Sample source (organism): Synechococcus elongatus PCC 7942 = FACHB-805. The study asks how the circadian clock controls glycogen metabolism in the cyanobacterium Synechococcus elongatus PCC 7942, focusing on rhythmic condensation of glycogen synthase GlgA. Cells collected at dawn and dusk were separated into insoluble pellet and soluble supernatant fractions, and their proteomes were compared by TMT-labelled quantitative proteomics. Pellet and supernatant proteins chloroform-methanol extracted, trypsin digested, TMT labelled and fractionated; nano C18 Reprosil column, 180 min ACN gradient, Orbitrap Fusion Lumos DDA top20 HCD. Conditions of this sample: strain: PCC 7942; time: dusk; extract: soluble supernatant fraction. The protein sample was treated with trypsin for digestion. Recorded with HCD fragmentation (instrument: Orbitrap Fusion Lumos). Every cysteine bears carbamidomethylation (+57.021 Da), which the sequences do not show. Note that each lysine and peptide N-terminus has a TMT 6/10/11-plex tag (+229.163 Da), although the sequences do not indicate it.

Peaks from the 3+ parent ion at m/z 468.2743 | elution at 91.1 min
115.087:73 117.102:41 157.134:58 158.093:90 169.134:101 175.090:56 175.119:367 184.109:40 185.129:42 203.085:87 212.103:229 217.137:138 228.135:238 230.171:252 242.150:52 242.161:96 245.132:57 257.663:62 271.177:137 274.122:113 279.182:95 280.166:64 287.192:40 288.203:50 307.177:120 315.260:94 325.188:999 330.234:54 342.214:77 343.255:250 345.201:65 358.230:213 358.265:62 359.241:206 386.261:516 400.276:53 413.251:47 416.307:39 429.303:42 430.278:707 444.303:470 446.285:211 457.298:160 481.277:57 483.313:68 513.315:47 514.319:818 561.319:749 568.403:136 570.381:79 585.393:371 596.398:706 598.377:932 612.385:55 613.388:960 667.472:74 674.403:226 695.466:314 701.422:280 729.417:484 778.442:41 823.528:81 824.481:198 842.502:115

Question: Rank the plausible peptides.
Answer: ITPGMLMAALR, 99%

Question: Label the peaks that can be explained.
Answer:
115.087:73[n/a] 117.102:41[n/a] 157.134:58[n/a] 158.093:90[y1-NH3] 169.134:101[n/a] 175.090:56[n/a] 175.119:367[y1] 184.109:40[n/a] 185.129:42[n/a] 203.085:87[n/a] 212.103:229[n/a] 217.137:138[n/a] 228.135:238[n/a] 230.171:252[whole tag] 242.150:52[n/a] 242.161:96[n/a] 245.132:57[n/a] 257.663:62[n/a] 271.177:137[y2-NH3] 274.122:113[int MAA] 279.182:95[n/a] 280.166:64[n/a] 287.192:40[n/a] 288.203:50[y2] 307.177:120[n/a] 315.260:94[a1] 325.188:999[n/a] 330.234:54[n/a] 342.214:77[y3-NH3] 343.255:250[b1] 345.201:65[n/a] 358.230:213[n/a] 358.265:62[n/a] 359.241:206[y3] 386.261:516[n/a] 400.276:53[n/a] 413.251:47[y4-NH3] 416.307:39[a2] 429.303:42[n/a] 430.278:707[y4] 444.303:470[b2] 446.285:211[n/a] 457.298:160[n/a] 481.277:57[n/a] 483.313:68[n/a] 513.315:47[n/a] 514.319:818[n/a] 561.319:749[y5] 568.403:136[n/a] 570.381:79[a4] 585.393:371[n/a] 596.398:706[n/a] 598.377:932[b4] 612.385:55[n/a] 613.388:960[n/a] 667.472:74[n/a] 674.403:226[y6] 695.466:314[n/a] 701.422:280[a5] 729.417:484[b5] 778.442:41[n/a] 823.528:81[n/a] 824.481:198[n/a] 842.502:115[b6]

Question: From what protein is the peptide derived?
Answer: Dihydroxy-acid dehydratase (ilvD, Q31QL1), residues 125 to 135.

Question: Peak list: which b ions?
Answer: b1, b2, b4, b5 and b6.

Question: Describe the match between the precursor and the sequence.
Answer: Calc. m/z 468.2752, error -2.0 ppm.

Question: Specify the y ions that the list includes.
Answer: y1, y2, y3, y4, y5 and y6.